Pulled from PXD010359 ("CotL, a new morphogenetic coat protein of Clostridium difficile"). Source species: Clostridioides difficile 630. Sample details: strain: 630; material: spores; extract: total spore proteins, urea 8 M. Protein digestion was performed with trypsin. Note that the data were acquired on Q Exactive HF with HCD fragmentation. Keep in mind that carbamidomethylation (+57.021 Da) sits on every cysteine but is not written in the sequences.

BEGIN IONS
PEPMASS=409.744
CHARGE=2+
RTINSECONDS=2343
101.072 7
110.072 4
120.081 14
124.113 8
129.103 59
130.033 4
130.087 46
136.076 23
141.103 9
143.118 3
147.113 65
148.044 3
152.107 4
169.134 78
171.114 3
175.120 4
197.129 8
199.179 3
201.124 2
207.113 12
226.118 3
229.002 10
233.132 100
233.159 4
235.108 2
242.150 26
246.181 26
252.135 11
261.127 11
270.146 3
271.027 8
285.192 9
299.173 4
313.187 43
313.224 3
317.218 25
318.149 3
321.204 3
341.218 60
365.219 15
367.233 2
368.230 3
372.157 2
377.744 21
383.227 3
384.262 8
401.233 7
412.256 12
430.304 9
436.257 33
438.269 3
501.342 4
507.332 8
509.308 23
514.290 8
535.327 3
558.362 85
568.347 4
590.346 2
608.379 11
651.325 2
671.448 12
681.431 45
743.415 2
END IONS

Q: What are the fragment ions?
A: y1 +K (147.113); y2 +V (246.181); y3 +A (317.218); y4 +L (430.304); y5 +A (501.342); y6 +G (558.362); y7 +I (671.448); b2 +M[Oxidation]I (261.127); b3 +G (318.149); y1-18 (129.103); y1-17 (130.087); b2-64 (197.129); b5-64 (438.269); b6-64 (509.308); b7-64 (608.379); a2 (233.132); prec-64(2+) (377.744); prec-17(2+) (401.233); int. IGA (242.150); int. GALA (313.187)

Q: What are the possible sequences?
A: M[Oxidation]IGALAVK (confidence 99%)

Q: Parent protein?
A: Glycine reductase complex component C subunit beta (Protein PC beta) (grdC, Q185M4), residues 393 to 400.

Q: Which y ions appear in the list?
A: y1, y2, y3, y4, y5, y6 and y7.